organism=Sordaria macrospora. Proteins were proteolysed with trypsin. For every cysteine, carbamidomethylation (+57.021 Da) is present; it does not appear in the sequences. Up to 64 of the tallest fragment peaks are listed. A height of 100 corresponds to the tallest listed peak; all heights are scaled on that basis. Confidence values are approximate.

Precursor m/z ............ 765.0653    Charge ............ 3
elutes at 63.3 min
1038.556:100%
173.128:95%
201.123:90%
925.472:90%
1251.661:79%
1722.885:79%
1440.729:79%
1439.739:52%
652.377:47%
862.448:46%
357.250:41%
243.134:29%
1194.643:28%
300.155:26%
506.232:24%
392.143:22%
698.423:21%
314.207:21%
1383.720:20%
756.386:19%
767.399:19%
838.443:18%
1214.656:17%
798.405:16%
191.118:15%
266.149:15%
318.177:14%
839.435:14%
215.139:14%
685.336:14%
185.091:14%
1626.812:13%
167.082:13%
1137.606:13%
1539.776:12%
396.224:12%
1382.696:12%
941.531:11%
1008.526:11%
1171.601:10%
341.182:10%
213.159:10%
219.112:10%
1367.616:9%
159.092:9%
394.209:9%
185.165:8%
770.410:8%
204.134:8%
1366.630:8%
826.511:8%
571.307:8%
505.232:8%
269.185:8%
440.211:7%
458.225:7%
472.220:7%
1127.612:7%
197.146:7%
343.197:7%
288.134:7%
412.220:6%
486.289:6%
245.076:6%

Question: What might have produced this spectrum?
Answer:
  SLLEGAPSVGMGGVISAN[Deamidated]GTHPLK [99%]

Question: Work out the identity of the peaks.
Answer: 167.082 internal PS-H2O, 173.128 a2+, 185.091 internal PS, 185.165 internal VI-CO, 201.123 b2+, 213.159 internal VI, 215.139 internal LE-CO, 243.134 internal LE, 288.134 internal VGM, 300.155 internal LEG, 314.207 b3+, 318.177 y6-NH3++, 341.182 internal PSVG, 357.250 y3+, 472.220 internal PSVGM, 571.307 b6+, 652.377 y6+, 767.399 y7+, 838.443 y8+, 925.472 y9+, 1038.556 y10+, 1194.643 y12+, 1251.661 y13+, 1382.696 y14+, 1439.739 y15+, 1722.885 y18+

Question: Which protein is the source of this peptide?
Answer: K Homology domain-containing protein (SMACR_00067, A0A8S8ZHL5), residues 116 to 139.

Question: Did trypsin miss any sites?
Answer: No, none.

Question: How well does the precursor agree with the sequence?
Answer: The calculated value is m/z 765.0667, and the resulting error is -1.9 ppm.